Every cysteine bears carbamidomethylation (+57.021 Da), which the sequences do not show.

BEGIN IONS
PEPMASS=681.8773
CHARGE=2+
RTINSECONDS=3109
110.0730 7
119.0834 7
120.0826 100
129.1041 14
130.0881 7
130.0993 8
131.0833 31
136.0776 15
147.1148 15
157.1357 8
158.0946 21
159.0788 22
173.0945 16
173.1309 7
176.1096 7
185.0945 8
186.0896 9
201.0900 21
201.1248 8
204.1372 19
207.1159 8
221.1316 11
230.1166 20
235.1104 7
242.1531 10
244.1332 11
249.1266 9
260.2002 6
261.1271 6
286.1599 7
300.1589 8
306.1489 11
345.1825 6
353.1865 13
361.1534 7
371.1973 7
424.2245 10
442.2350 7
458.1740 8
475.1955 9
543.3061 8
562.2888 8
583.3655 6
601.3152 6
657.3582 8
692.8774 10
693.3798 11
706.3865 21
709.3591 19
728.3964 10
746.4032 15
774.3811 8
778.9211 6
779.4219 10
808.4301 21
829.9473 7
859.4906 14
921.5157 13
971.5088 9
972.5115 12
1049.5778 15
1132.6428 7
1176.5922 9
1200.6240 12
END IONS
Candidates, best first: {"EALGAIVFANETK": "99%"}
Molecular formula: C61H99N15O20
Precursor error: +15.4 ppm
Explained intensity: 37%
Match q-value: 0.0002
Source protein: Dephospho-CoA kinase (coaE, A0AAW9K978)
Protein positions: 68-80
Protein's organism: Carnobacterium maltaromaticum
Residues the ladder does not order: E1-A2, A9-T12
Matched peaks: y1 (147.1148) | y5 (562.2888) | y6 (709.3591) | y7 (808.4301) | y8 (921.5157) | y10 (1049.5778) | b2 (201.0900) | b4 (371.1973) | b5 (442.2350) | y1-H2O (129.1041) | y1-NH3 (130.0881) | b4-H2O (353.1865) | b5-H2O (424.2245) | a2 (173.0945) | int. ALG (242.1531) | imm F (120.0826)

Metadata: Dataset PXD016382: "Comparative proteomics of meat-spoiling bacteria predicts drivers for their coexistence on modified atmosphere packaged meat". Proteins were cut into peptides with trypsin. Peptides were fragmented with HCD and the spectra were recorded on Q Exactive HF-X.